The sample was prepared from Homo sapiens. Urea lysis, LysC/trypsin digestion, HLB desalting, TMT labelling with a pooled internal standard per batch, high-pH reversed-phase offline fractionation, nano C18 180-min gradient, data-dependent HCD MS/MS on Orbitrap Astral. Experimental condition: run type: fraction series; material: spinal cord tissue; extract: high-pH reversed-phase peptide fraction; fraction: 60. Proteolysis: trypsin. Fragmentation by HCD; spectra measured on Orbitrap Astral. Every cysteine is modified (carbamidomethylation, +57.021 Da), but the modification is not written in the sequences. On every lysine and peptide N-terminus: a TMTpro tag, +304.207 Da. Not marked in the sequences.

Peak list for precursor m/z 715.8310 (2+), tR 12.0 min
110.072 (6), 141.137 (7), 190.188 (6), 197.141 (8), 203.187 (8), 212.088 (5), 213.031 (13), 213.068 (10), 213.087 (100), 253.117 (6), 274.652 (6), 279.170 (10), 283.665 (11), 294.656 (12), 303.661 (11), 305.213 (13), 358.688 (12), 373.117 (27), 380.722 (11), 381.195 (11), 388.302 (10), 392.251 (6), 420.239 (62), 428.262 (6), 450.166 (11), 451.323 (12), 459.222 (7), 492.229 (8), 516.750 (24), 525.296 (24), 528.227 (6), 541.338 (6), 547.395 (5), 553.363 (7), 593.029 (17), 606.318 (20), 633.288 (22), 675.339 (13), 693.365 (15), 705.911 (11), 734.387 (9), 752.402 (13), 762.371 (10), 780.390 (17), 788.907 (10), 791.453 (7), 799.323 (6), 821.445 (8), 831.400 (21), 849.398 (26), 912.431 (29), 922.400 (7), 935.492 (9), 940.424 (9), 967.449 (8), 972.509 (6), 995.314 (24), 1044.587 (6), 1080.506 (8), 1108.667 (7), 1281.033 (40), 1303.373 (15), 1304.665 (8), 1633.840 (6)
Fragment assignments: 279.170 (y2), 420.239 (b1), 606.318 (b2), 693.365 (b3), 780.390 (b4), 940.424 (b5), 675.339 (b3-H2O), 762.371 (b4-H2O), 922.400 (b5-H2O), 392.251 (a1), 305.213 (intact tag)
Peptide matches:
#1 DWSSCPDIF (0.99)
Mods: only the fixed ones | Calculated monoisotopic mass: 1429.6509 Da | Precursor error: -2.4 ppm | Protein match: Oxysterol-binding protein 1 (OSBP, P22059) | Position in protein: 799-807 | Observed mass: 1429.647 Da